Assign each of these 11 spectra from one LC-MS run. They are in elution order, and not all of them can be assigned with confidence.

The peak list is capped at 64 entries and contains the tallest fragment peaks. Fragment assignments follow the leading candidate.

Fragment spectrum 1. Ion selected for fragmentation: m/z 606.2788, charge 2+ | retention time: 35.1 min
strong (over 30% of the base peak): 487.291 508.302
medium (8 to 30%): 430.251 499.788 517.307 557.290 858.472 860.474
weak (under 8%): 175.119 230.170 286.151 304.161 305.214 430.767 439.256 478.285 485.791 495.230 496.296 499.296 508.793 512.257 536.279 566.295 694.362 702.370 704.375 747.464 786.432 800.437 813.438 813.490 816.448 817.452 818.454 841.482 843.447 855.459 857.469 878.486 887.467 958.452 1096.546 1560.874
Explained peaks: none made
Suggested sequence: no reliable match

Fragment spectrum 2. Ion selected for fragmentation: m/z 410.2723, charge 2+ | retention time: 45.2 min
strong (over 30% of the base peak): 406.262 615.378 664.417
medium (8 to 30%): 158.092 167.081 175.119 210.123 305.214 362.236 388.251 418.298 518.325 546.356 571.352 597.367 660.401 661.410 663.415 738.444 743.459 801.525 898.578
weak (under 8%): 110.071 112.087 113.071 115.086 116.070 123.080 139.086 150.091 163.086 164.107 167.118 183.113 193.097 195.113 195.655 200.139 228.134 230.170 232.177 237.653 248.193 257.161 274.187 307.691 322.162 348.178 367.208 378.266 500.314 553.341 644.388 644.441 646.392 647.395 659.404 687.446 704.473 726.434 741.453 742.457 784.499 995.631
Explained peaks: none made
Suggested sequence: no reliable match

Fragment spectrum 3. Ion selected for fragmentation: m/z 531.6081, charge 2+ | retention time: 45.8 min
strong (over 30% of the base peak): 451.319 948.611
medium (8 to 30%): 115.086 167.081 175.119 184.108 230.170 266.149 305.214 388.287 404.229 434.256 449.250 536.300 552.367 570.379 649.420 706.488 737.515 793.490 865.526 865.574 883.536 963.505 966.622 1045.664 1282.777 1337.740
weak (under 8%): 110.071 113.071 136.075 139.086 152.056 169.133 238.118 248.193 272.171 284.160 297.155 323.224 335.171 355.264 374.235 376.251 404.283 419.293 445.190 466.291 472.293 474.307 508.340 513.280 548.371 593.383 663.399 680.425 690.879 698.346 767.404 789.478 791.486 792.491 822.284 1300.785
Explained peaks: none made
Suggested sequence: not identified

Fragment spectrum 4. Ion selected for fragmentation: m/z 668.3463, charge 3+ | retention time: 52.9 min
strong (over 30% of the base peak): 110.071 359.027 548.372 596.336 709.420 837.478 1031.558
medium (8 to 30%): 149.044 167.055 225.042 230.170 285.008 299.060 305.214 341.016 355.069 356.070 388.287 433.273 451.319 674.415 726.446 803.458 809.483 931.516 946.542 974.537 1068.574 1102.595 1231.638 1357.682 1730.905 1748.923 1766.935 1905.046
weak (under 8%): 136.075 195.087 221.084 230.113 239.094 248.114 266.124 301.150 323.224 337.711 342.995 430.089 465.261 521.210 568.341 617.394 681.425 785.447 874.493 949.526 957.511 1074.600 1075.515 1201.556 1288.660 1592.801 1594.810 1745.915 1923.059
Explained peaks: none made
Suggested sequence: no confident match

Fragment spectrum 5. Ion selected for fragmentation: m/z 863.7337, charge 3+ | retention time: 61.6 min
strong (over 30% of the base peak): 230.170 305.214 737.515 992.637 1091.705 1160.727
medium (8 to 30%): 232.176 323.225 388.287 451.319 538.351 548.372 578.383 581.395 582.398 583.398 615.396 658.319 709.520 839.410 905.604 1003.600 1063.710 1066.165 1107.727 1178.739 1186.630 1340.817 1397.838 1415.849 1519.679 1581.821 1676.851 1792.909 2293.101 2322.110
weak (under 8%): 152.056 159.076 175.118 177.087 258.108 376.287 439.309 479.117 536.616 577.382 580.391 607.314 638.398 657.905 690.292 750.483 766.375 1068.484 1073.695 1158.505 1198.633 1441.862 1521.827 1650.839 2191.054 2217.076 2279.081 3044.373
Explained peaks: none made
Suggested sequence: no reliable match

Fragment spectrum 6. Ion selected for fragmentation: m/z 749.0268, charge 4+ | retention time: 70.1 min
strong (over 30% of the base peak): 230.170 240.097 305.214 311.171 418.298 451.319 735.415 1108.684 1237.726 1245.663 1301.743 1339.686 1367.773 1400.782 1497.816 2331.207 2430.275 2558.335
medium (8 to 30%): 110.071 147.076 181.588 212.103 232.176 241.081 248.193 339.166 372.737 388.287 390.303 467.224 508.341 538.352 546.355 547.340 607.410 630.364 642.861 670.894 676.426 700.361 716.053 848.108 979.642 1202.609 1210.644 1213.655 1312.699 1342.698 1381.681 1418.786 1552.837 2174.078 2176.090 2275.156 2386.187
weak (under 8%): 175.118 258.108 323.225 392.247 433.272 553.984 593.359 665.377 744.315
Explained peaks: none made
Suggested sequence: no confident match

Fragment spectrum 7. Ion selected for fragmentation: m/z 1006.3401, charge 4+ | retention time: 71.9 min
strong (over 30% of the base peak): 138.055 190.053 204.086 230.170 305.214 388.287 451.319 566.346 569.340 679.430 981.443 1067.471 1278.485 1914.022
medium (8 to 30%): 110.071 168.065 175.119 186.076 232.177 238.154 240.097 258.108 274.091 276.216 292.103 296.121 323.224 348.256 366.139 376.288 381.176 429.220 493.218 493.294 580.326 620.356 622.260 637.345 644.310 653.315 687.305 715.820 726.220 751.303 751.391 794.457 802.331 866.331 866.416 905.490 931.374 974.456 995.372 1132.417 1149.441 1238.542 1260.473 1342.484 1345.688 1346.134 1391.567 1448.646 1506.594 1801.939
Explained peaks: none made
Suggested sequence: not identified

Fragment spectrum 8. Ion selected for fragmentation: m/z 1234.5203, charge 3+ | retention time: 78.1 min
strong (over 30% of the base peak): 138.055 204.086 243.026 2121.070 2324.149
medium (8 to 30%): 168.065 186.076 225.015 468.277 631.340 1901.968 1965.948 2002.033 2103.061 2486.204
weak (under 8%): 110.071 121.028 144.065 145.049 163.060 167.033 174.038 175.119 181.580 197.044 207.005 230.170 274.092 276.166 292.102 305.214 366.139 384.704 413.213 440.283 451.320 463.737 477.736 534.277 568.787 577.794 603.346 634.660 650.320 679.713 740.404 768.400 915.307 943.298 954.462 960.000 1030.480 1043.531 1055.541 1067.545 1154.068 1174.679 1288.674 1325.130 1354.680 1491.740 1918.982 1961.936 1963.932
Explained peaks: none made
Suggested sequence: no confident match

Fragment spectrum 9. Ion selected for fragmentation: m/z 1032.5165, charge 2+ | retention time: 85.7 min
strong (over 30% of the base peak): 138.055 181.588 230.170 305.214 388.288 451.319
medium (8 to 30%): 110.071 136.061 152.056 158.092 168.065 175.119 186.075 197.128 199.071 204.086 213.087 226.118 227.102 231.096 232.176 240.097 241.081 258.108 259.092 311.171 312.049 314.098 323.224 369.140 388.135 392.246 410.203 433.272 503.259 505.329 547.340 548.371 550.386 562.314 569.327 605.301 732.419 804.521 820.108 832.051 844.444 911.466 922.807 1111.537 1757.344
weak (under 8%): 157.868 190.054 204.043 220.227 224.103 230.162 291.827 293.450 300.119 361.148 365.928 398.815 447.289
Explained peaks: none made
Suggested sequence: unidentified

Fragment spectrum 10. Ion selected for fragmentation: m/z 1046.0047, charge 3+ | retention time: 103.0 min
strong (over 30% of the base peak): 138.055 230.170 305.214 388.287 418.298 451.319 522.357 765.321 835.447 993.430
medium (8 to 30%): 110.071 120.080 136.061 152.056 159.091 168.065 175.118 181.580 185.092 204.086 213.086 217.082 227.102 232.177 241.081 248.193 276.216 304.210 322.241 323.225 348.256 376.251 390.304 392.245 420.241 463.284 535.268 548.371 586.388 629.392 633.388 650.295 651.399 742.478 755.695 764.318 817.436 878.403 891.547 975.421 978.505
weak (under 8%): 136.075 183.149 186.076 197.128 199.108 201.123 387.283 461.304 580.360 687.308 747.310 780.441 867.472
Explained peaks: none made
Suggested sequence: no reliable match

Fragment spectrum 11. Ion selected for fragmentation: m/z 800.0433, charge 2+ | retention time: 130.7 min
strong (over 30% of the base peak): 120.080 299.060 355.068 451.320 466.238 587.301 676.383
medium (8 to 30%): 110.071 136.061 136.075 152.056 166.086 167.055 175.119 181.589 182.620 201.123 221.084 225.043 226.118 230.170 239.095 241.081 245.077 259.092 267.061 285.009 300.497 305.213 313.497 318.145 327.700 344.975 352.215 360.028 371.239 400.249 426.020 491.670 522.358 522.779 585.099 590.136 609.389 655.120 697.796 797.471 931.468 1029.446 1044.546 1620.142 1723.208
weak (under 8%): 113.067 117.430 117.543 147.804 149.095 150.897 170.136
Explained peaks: none made
Suggested sequence: no confident match

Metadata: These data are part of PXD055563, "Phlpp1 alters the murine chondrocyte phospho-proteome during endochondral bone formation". The sample is from Mus musculus. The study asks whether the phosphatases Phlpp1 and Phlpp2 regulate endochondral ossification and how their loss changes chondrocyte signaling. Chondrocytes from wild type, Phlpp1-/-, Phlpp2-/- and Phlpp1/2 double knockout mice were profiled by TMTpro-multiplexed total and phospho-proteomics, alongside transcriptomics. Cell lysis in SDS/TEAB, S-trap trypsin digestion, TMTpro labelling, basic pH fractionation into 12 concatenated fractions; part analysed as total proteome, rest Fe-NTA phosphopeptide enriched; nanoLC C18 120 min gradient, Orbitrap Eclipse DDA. Digestion protease: trypsin.